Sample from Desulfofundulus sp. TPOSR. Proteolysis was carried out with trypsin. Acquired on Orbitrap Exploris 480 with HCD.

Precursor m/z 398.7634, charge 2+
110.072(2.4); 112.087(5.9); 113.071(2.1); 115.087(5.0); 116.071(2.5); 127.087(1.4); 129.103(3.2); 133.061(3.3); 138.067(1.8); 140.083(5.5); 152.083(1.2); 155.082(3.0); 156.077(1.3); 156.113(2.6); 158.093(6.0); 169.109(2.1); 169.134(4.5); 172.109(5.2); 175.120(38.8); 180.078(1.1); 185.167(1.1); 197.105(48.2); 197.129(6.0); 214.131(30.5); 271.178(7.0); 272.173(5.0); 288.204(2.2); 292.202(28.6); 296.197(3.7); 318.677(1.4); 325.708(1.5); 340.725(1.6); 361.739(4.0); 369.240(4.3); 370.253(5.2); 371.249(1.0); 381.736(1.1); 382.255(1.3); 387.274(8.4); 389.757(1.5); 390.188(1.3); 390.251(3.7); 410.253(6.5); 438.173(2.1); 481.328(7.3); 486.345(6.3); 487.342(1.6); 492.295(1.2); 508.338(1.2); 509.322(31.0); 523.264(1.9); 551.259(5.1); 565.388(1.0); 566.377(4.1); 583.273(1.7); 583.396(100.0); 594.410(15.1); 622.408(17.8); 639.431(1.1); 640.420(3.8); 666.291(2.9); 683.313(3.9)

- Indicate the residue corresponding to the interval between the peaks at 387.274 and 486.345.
  Gap: 99.071 | Match: valine (V) | Residue mass: 99.068

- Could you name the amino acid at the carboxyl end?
  Arginine, i.e. R.

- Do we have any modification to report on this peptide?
  None.

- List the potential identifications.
  GRPVVIR
Est. probability: 99%

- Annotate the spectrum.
  y1+ at 175.120; y2+ at 288.204; y3+ at 387.274; y4+ at 486.345; y5+ at 583.396; y5++ at 292.202; y6++ at 370.253; b2+ at 214.131; b4+ at 410.253; b5+ at 509.322; b6+ at 622.408; y1-NH3+ at 158.093; y2-NH3+ at 271.178; y6-NH3++ at 361.739; b2-NH3+ at 197.105; b5-NH3+ at 492.295; a5+ at 481.328; a6+ at 594.410; prec-H2O++ at 389.757; prec-NH3++ at 390.251; PV-CO internal at 169.134; PV internal at 197.129; PVV internal at 296.197; imm R-NH3 at 112.087

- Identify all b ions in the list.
  b2, b4, b5 and b6.

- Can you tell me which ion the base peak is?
  mz=583.396; ion=y5+; description=the last 5 residues (PVVIR), charge 1+

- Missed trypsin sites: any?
  None.